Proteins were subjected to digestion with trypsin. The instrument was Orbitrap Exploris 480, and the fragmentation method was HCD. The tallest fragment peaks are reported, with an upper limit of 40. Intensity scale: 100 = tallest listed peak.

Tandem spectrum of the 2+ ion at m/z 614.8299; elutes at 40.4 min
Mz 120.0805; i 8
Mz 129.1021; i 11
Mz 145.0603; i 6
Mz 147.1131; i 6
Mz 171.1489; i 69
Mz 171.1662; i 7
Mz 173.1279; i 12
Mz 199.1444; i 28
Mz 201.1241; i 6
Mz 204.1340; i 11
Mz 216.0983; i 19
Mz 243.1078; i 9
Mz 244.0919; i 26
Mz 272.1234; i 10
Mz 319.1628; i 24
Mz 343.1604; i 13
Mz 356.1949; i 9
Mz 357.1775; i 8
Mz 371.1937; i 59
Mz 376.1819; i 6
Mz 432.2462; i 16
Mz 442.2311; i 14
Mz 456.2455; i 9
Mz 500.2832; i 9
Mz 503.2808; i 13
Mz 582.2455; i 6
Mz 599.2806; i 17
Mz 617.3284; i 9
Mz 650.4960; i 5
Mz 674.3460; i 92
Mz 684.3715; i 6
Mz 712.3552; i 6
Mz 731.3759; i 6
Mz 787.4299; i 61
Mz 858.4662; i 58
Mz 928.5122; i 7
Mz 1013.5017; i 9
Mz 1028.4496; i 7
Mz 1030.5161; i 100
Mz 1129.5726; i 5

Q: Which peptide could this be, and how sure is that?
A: VVD[Carbamidomethyl]ALGNAIDGK
Conf.: 90%

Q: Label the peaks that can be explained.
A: y10 (1030.5161); y7 (674.3460); a2 (171.1489); y8 (787.4299); b3 (371.1937); y9 (858.4662); b2 (199.1444); internal D[Carbamidomethyl]A (244.0919); y3 (319.1628); internal D[Carbamidomethyl]A-28 (216.0983); y4 (432.2462); b4 (442.2311); y5 (503.2808); internal VD[Carbamidomethyl]A (343.1604); y2 (204.1340); y1-18 (129.1021); internal VD[Carbamidomethyl] (272.1234); y6 (617.3284); internal ALGN (356.1949); y10-17 (1013.5017); internal GNA (243.1078); internal VD[Carbamidomethyl]AL (456.2455); internal D[Carbamidomethyl]AL (357.1775); y1 (147.1131); y11 (1129.5726)

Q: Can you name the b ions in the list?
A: b2, b3 and b4.

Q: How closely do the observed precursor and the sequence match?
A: With a calculated m/z of 614.8302, the error comes to -0.5 ppm.